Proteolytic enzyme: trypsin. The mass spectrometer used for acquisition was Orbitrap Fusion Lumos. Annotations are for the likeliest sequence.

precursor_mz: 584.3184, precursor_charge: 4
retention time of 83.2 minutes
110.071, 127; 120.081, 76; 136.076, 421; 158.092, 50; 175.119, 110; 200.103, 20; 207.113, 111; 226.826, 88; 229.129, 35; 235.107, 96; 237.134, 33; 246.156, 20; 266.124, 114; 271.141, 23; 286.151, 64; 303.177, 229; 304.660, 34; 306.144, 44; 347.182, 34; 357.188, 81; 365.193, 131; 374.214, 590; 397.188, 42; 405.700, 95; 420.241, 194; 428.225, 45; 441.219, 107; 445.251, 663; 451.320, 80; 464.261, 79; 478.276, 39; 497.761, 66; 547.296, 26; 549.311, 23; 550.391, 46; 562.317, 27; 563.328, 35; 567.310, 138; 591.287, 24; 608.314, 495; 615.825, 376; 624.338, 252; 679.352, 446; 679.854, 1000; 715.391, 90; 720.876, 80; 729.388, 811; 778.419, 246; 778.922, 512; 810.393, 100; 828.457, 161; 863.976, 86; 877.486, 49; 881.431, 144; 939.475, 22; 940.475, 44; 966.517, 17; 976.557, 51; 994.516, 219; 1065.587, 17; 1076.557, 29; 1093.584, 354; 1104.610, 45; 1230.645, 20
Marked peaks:
175.119  y1
246.156  y2
303.177  y3
374.214  y4
445.251  y5
608.314  y6
304.660  y6(2+)
679.352  y7
778.419  y8
877.486  y9
976.557  y10
1104.610  y11
420.241  b1
567.310  b2
810.393  b4
881.431  b5
994.516  b6
1093.584  b7
1230.645  b8
615.825  b8(2+)
679.854  b9(2+)
729.388  b10(2+)
778.922  b11(2+)
828.457  b12(2+)
863.976  b13(2+)
158.092  y1-NH3
229.129  y2-NH3
286.151  y3-NH3
357.188  y4-NH3
428.225  y5-NH3
591.287  y6-NH3
1076.557  b7-NH3
720.876  b10-NH3(2+)
966.517  a6
1065.587  a7
200.103  internal AAG
207.113  internal AY-CO
235.107  internal AY
237.134  internal VH
266.124  internal HQ
271.141  internal AAGA
306.144  internal AYA
365.193  internal VHQ
464.261  internal VHQV
478.276  internal LVHQ
110.071  H immonium
120.081  F immonium
136.076  Y immonium
Shortlist:
1) [TMTpro]-DFNEALVHQVVVAYAAGAR | very strong, 99%
Chemical formula: C99[13C]7H165N27[15N]2O30
Calculated mass: 2333.2453 Da
Precursor mass error: -0.3 ppm
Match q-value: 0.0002
Neutral mass: 2333.244 Da